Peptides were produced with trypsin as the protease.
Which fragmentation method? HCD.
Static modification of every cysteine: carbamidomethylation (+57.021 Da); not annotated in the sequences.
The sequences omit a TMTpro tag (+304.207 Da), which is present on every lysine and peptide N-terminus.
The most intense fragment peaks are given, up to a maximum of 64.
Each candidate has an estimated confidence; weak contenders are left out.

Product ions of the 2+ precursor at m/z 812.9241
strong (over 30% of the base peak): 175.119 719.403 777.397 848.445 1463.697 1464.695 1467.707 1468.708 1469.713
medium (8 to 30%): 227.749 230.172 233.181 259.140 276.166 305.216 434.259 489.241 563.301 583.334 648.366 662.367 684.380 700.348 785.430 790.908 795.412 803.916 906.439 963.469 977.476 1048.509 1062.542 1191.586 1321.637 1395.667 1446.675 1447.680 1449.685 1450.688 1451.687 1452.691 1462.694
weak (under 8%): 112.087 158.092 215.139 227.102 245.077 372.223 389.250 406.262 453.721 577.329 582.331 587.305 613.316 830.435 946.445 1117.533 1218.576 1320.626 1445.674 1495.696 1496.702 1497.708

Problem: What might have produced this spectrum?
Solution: EEVDEAASTLTR
P(correct): 0.99

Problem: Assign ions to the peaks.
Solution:
  112.087 imm R-NH3
  158.092 y1-NH3
  175.119 y1
  259.140 y2-NH3
  276.166 y2
  305.216 whole tag
  372.223 y3-NH3
  389.250 y3
  406.262 a1
  434.259 b1
  563.301 b2
  577.329 y5
  648.366 y6
  662.367 b3
  719.403 y7
  777.397 b4
  803.916 prec-H2O^2
  830.435 y8-H2O
  848.445 y8
  906.439 b5
  946.445 y9-NH3
  963.469 y9
  977.476 b6
  1048.509 b7
  1062.542 y10
  1117.533 b8-H2O
  1191.586 y11
  1218.576 b9-H2O

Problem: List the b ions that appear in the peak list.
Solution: b1, b2, b3, b4, b5, b6 and b7.

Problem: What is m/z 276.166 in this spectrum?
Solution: m/z 276.166 is assigned as y2, that is, the last 2 residues (TR), charge 1+.

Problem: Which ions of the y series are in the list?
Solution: y1, y2, y3, y5, y6, y7, y8, y9, y10 and y11.